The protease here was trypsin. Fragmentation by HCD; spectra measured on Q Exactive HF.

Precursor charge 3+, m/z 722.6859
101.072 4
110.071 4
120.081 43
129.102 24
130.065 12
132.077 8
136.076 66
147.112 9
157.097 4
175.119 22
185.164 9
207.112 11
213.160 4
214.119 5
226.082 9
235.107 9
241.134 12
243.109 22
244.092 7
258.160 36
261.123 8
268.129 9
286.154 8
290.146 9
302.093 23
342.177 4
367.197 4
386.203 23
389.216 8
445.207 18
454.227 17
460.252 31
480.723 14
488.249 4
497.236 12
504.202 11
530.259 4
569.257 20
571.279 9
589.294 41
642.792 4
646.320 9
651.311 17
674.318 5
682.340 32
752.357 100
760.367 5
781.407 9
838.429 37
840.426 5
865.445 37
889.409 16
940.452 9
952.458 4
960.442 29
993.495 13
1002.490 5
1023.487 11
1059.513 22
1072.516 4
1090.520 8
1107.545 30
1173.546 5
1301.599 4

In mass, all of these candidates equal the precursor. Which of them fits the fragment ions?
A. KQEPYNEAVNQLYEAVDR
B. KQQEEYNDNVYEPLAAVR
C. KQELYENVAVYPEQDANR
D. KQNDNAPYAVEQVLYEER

Final answer: A, KQEPYNEAVNQLYEAVDR. Matches among the b and y ions: 21 for A, 1 for B, 2 for C and 1 for D.

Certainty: high
Explained peaks:
  175.119 y1 +R
  290.146 y2 +D
  389.216 y3 +V
  460.252 y4 +A
  589.294 y5 +E
  752.357 y6 +Y
  865.445 y7 +L
  993.495 y8 +Q
  1107.545 y9 +N
  386.203 b3 +KQE
  646.320 b5 +PY
  760.367 b6 +N
  889.409 b7 +E
  445.207 b7²⁺
  960.442 b8 +A
  480.723 b8²⁺
  1059.513 b9 +V
  530.259 b9²⁺
  1173.546 b10 +N
  1301.599 b11 +Q
  651.311 b11²⁺
  571.279 y5-H2O
  488.249 y8-H2O²⁺
  1090.520 y9-NH3
  120.081 b2-H2O²⁺
  642.792 b11-NH3²⁺
  214.119 VN internal
  226.082 NE-H2O internal
  243.109 NQ internal
  244.092 NE internal
  261.123 PY internal
  342.177 VNQ internal
  674.318 PYNEAV internal
  101.072 Q immonium
  136.076 Y immonium